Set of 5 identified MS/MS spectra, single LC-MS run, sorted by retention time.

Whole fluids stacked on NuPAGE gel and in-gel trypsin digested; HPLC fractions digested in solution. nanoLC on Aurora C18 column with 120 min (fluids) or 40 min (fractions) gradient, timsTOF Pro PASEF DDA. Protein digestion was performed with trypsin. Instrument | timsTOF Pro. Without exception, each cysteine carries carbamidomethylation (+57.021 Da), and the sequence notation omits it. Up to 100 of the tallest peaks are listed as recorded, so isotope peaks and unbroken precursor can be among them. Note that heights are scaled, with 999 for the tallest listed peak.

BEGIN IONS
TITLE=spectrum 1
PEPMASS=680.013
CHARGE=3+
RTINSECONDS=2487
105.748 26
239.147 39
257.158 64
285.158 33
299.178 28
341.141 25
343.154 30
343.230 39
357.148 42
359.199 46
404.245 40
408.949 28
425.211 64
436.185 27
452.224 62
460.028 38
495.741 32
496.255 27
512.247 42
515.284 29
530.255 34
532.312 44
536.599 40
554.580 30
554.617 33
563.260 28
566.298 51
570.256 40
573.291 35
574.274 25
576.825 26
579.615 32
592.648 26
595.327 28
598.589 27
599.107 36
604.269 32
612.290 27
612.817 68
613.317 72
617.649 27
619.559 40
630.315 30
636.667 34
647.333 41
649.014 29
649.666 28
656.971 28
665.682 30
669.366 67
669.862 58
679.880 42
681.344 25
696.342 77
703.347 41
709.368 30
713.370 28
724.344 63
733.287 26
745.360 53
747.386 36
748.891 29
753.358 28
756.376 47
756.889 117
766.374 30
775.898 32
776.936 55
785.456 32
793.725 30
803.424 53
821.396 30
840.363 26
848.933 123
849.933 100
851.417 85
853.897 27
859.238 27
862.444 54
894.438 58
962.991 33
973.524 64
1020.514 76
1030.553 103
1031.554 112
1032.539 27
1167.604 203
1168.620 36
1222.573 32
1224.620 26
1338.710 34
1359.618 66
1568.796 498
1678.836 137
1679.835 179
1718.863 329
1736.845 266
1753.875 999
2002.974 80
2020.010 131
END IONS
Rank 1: GGGIGQGSSIGHGIGGVDQGSIK
How sure: firm
Modifications: none
Elemental formula: C84H140N28O31
Calculated mass: 2037.0239 Da
Protein: Fibroin heavy chain-like isoform X1 (LOC113111428, A0A6P6QF09)
Residues: 144-166
Measured neutral mass: 2037.017 Da
Ion assignments:
mz,ion
257.158,a4+
285.158,b4+
404.245,y4+
452.224,b6-H2O+
495.741,b12-H2O++
515.284,y5-NH3+
532.312,y5+
612.817,y13++
613.317,y13++ isotope
630.315,y6-NH3+
647.333,y6+
669.366,y14++
669.862,y14++ isotope
696.342,b17++
745.360,b18-NH3++
747.386,y16-H2O++
756.376,y16++
775.898,y17-H2O++
803.424,y8+
848.933,y18++
973.524,y10+
1030.553,y11+
1031.554,y11+ isotope
1167.604,y12+
1224.620,y13+
1568.796,y17+
1678.836,y18-H2O+
1679.835,y18-NH3+
1736.845,y19-NH3+
1753.875,y19+

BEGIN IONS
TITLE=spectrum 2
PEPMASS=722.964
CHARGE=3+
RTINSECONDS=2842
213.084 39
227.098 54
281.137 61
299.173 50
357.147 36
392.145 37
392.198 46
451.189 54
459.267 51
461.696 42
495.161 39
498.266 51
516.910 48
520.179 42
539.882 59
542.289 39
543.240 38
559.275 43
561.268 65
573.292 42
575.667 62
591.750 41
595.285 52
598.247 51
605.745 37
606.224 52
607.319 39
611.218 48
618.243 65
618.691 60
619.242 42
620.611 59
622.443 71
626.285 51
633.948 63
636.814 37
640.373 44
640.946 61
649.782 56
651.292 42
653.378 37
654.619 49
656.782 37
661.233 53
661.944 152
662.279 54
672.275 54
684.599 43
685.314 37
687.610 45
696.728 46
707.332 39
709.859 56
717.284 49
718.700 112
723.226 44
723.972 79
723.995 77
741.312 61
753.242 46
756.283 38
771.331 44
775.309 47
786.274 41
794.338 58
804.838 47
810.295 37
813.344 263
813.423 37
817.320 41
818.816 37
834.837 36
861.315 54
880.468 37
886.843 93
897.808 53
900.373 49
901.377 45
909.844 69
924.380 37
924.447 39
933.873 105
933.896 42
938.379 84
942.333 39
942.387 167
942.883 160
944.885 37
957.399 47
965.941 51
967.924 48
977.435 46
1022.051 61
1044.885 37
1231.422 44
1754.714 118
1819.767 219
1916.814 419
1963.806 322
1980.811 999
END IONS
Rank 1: ADPEEFDKYDGEFM[Oxidation]ESNK
How sure: good
Modifications: oxidation on M14
Elemental formula: C93H131N21O37S
Calculated mass: 2165.8735 Da
Protein: ferroxidase (hephl1a, A0A6P6LAU2)
Residues: 942-959
Measured neutral mass: 2165.870 Da
Ion assignments:
mz,ion
392.145,int(EFD)
605.745,b10++
618.243,y10++
707.332,y6-CH4SO+
717.284,precursor-NH3+++
771.331,y6+
804.838,y13-NH3++
813.344,y13++
900.373,y7+
901.377,y7+ isotope
933.873,y15-NH3++
942.387,y15++
942.883,y15++ isotope
957.399,y8+
1754.714,y14+
1819.767,y15-CH4SO+
1916.814,y16-CH4SO+
1963.806,y16-NH3+
1980.811,y16+

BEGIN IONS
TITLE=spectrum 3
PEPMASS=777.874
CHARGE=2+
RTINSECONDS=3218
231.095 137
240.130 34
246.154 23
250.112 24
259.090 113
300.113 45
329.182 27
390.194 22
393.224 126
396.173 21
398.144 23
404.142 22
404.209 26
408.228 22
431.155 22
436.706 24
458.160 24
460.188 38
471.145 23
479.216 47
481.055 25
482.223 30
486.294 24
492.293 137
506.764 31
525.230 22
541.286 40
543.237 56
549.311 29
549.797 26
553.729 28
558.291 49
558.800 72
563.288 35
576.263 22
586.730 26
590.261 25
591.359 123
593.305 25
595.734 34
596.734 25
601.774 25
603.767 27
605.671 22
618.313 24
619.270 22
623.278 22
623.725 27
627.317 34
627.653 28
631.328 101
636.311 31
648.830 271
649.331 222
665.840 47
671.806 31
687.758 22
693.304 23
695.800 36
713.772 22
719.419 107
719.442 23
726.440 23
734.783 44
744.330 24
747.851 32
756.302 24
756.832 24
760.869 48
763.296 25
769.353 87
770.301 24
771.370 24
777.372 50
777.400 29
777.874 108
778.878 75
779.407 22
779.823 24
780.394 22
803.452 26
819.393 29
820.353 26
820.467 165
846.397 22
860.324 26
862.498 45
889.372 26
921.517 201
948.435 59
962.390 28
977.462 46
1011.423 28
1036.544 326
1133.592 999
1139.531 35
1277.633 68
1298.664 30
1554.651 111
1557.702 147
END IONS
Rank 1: EEYPDTTQVVFAR
How sure: firm
Modifications: none
Elemental formula: C69H103N17O24
Calculated mass: 1553.7362 Da
Measured neutral mass: 1553.733 Da
Ion assignments:
mz,ion
231.095,a2+
246.154,y2+
259.090,b2+
329.182,int(TQV)
393.224,y3+
404.142,b3-H2O+
492.293,y4+
543.237,int(PDTTQ)
558.291,y10-H2O++
591.359,y5+
648.830,y11++
649.331,y11++ isotope
719.419,y6+
769.353,precursor-NH3++
777.874,precursor++
803.452,y7-NH3+
820.467,y7+
921.517,y8+
1036.544,y9+
1133.592,y10+

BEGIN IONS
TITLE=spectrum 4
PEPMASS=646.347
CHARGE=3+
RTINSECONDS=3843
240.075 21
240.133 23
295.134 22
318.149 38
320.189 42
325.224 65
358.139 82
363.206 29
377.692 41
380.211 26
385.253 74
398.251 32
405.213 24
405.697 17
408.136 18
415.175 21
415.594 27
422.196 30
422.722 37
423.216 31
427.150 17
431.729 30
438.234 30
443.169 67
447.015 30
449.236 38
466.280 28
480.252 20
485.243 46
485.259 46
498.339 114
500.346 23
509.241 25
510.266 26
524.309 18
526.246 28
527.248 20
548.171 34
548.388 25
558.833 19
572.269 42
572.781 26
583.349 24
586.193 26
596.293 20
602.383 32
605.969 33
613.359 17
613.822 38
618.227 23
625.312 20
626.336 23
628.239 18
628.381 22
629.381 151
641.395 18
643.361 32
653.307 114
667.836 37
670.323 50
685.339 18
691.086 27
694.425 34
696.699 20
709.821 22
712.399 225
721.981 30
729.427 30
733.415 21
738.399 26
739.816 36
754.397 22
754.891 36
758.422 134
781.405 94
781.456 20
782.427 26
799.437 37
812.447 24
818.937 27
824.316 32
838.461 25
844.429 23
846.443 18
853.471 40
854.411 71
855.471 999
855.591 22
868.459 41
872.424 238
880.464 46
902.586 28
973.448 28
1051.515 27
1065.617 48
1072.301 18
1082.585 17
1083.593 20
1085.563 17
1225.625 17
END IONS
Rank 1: TTVKPGQCPLPEMIPLR
How sure: firm
Modifications: only the fixed ones
Elemental formula: C85H145N23O24S2
Calculated mass: 1936.0274 Da
Protein: Fibroin heavy chain-like isoform X1 (LOC113085478, A0A6P6NR88)
Residues: 30-46
Measured neutral mass: 1936.019 Da
Ion assignments:
mz,ion
325.224,int(VKP)
385.253,y3+
443.169,int(PGQC)
485.243,b9++
498.339,y4+
524.309,y9-H2O++
629.381,y5+
653.307,int(PGQCPL)
712.399,b7+
754.397,y13++
758.422,y6+
838.461,y7-NH3+
844.429,a8+
854.411,b8-H2O+
855.471,y7+
872.424,b8+
1065.617,y9+
1082.585,b10+
1083.593,b10+ isotope
1225.625,y10+

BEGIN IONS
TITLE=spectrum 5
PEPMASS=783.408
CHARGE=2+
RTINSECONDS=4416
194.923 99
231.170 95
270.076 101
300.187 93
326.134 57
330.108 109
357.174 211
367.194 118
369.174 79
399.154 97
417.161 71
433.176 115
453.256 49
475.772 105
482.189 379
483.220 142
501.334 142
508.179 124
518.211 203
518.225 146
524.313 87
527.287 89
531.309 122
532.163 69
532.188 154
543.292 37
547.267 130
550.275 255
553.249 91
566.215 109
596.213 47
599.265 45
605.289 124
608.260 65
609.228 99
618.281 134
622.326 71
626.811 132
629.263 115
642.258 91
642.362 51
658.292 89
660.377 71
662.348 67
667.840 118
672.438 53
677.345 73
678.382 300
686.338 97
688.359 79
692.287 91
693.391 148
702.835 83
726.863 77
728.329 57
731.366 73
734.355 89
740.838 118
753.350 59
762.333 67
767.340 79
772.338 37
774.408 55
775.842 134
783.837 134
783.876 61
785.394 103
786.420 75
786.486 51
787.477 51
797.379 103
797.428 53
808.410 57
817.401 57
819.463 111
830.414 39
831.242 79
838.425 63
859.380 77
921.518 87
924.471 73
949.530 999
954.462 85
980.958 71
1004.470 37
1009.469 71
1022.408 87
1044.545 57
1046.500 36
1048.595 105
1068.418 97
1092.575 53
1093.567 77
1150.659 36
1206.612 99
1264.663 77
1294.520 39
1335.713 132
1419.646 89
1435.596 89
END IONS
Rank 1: ETADTVYNDIALLK
How sure: firm
Modifications: none
Elemental formula: C69H112N16O25
Calculated mass: 1564.7985 Da
Measured neutral mass: 1564.801 Da
Ion assignments:
mz,ion
399.154,b4-H2O+
417.161,b4+
518.211,b5+
599.265,b6-H2O+
672.438,y6+
762.333,b7-H2O+
774.408,precursor-H2O++
786.486,y7+
949.530,y8+
1048.595,y9+
1264.663,y11+
1335.713,y12+